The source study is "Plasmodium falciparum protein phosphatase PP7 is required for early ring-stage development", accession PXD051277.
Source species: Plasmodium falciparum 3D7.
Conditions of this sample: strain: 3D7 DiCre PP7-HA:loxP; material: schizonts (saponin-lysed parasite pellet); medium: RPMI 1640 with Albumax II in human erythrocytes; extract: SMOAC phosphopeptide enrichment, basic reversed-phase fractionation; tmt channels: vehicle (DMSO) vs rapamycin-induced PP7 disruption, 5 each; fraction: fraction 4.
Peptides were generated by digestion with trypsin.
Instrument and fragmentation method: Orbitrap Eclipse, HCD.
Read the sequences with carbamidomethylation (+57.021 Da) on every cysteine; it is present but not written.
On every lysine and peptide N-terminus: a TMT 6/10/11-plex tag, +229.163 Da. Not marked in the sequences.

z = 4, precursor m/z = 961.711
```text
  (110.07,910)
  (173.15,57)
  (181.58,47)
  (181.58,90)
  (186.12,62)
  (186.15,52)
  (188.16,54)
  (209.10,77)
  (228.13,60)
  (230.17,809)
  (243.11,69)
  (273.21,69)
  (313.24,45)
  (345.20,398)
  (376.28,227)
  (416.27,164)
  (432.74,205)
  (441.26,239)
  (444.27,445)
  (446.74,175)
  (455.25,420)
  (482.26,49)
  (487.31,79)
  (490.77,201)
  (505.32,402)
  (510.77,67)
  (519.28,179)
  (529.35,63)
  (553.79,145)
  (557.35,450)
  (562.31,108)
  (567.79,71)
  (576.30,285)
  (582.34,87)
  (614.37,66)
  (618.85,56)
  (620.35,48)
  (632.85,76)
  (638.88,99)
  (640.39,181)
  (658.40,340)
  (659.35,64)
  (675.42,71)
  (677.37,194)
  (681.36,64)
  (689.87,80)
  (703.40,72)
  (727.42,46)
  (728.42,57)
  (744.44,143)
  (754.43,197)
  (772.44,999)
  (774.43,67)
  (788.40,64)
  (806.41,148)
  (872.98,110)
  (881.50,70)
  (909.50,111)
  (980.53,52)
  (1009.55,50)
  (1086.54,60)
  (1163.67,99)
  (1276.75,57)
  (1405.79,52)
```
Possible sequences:
- DVITNHAGNINVNS[Phospho]ENGS[Phospho]NVEIKEGDEK: secure, 99%
Modifications: phosphorylation on S14 and phosphorylation on S18
Elemental formula: C146[13C]12H260N41[15N]3O62P2
Intensity explained: 85%
From protein: RNA-binding protein, putative (PF3D7_1110400, Q8IIQ7)
Protein's organism: Plasmodium falciparum
Observed mass: 3842.815 Da
Fragment annotation: 110.07 -> immonium H | 209.10 -> int. HA | 228.13 -> int. NI | 230.17 -> intact tag | 243.11 -> int. AGN | 345.20 -> b(1) | 376.28 -> y(1) | 416.27 -> a(2) | 444.27 -> b(2) | 446.74 -> b(6)-17^2 | 455.25 -> b(6)^2 | 482.26 -> b(7)-17^2 | 487.31 -> y(2)-18 | 490.77 -> b(7)^2 | 505.32 -> y(2) | 510.77 -> b(8)-17^2 | 519.28 -> b(8)^2 | 529.35 -> a(3) | 557.35 -> b(3) | 567.79 -> b(9)-17^2 | 576.30 -> b(9)^2 | 582.34 -> y(6)^2 | 620.35 -> y(3) | 632.85 -> b(10)^2 | 638.88 -> y(7)^2 | 640.39 -> b(4)-18 | 658.40 -> b(4) | 659.35 -> y(4)-18 | 677.37 -> y(4) | 681.36 -> b(11)-17^2 | 689.87 -> b(11)^2 | 703.40 -> y(8)^2 | 744.44 -> a(5) | 754.43 -> b(5)-18 | 772.44 -> b(5) | 788.40 -> y(5)-18 | 806.41 -> y(5) | 872.98 -> y(12)-98^2 | 881.50 -> a(6) | 909.50 -> b(6) | 980.53 -> b(7) | 1163.67 -> y(6) | 1276.75 -> y(7) | 1405.79 -> y(8)